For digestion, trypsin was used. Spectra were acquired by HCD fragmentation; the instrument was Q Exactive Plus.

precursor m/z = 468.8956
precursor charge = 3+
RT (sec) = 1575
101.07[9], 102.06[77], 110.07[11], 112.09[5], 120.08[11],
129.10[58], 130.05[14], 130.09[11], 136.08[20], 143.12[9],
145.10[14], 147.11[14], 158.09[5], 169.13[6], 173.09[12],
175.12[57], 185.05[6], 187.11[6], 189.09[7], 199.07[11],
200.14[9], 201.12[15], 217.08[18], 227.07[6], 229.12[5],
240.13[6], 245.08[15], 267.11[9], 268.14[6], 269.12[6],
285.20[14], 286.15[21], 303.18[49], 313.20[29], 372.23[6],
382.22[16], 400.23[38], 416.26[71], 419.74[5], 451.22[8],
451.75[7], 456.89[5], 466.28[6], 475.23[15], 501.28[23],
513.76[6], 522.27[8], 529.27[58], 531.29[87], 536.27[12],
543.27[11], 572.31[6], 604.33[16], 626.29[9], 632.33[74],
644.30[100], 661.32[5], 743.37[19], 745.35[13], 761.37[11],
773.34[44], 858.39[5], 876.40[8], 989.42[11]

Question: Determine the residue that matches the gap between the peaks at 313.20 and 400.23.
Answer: With a residue mass of 87.03, serine (S) matches the gap of 87.03.

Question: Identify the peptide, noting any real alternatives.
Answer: RGVSEDETDIQR
Assignment confidence: confident, 99%

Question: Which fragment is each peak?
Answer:
Imm-Q	101.07
Imm-E	102.06
Imm-R-NH3	112.09
y_1-NH3	158.09
y_1	175.12
VS internal	187.11
SE-CO internal	189.09
SE-H2O internal	199.07
DI-CO internal	201.12
SE internal	217.08
ED-H2O internal	227.07
DI internal	229.12
ED internal	245.08
a_3	285.20
y_2-NH3	286.15
y_2	303.18
b_3	313.20
a_4	372.23
b_4-H2O	382.22
b_4	400.23
y_3	416.26
a_5	501.28
b_5	529.27
y_4	531.29
b_6-H2O	626.29
y_5	632.33
b_6	644.30
y_6-H2O	743.37
a_7	745.35
y_6	761.37
b_7	773.34
y_7-H2O	858.39
y_7	876.40
b_9	989.42

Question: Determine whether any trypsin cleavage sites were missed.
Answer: It contains 1, located after R1.

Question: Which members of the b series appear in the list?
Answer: b3, b4, b5, b6, b7 and b9.

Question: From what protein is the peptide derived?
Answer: Calcium-transporting ATPase (Mp_6g04050, A0AAF6BNC2), residues 127 to 138; the same sequence is also encoded elsewhere (other genes: 2).